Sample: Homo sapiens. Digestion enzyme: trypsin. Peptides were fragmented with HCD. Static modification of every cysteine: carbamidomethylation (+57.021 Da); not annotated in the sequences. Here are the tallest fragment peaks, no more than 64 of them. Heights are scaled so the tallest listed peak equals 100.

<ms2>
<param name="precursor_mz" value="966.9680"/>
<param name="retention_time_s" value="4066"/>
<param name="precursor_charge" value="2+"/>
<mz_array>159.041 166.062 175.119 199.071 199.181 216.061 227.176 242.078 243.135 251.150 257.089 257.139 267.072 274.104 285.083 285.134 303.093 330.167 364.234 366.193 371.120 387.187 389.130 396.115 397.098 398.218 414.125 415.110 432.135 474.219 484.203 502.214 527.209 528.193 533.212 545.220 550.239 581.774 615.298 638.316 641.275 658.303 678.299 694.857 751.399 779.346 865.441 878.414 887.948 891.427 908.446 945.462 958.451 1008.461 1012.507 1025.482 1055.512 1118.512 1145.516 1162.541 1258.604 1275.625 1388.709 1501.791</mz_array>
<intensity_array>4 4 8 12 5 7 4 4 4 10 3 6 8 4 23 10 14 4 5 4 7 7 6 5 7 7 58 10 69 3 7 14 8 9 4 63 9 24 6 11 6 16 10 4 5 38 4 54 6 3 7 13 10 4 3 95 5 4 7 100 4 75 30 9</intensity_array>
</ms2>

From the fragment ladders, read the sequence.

Precursor m/z 966.9680 at 2+ works out to 1931.921 Da neutral mass.

Series: y; read from: C-terminus; start: water plus a proton (19.018):
y1 175.119: +156.101 = R
y? 550.239: +375.120 = unidentified residues
y? 678.299: +128.060 = Q
y? 779.346: +101.047 = T
y? 878.414: +99.068 = V
y? 1025.482: +147.068 = F
y? 1162.541: +137.059 = H
y? 1275.625: +113.084 = L/I
y? 1388.709: +113.084 = L/I
y? 1501.791: +113.082 = L/I
Gap from the last y ion to MH+: 431.14 = unidentified residues

b-ion ladder, read starting at the N-terminus, from a single proton (1.007):
b1 159.041: +158.034 = D with the terminal +43.01
b2 216.061: +57.020 = G
b3 303.093: +87.032 = S
b4 432.135: +129.042 = E
b5 545.220: +113.085 = L/I
b6 658.303: +113.083 = L/I
b8 908.446: +250.143 = a mass that would fit H + L/I
b9 1055.512: +147.066 = F

Result: [+43.0058]-DGSELLLHFVTQ[375.120 Da]R, incomplete where a mass is shown. Each L may be isoleucine.

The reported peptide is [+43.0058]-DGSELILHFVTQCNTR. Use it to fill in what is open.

375.120 = C[+57.0215]NT (calculated 375.121)
The peptide's calculated mass is 1931.916 Da.

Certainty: 0.99
Peaks accounted for:
| m/z | ion |
|---|---|
| 159.041 | b1 |
| 175.119 | y1 |
| 199.181 | LI-CO internal |
| 216.061 | b2 |
| 227.176 | LI internal |
| 243.135 | EL internal |
| 251.150 | LH internal |
| 257.139 | HF-CO internal |
| 274.104 | GSE internal |
| 285.083 | b3-H2O |
| 285.134 | HF internal |
| 303.093 | b3 |
| 330.167 | SEL internal |
| 364.234 | ILH internal |
| 387.187 | GSEL internal |
| 398.218 | LHF internal |
| 414.125 | b4-H2O |
| 432.135 | b4 |
| 527.209 | b5-H2O |
| 533.212 | y4-NH3 |
| 545.220 | b5 |
| 550.239 | y4 |
| 581.774 | y9^2 |
| 638.316 | y10^2 |
| 658.303 | b6 |
| 678.299 | y5 |
| 694.857 | y11^2 |
| 751.399 | y12^2 |
| 779.346 | y6 |
| 878.414 | y7 |
| 887.948 | y15^2 |
| 908.446 | b8 |
| 958.451 | prec-NH3^2 |
| 1008.461 | y8-NH3 |
| 1025.482 | y8 |
| 1055.512 | b9 |
| 1145.516 | y9-NH3 |
| 1162.541 | y9 |
| 1258.604 | y10-NH3 |
| 1275.625 | y10 |
| 1388.709 | y11 |
| 1501.791 | y12 |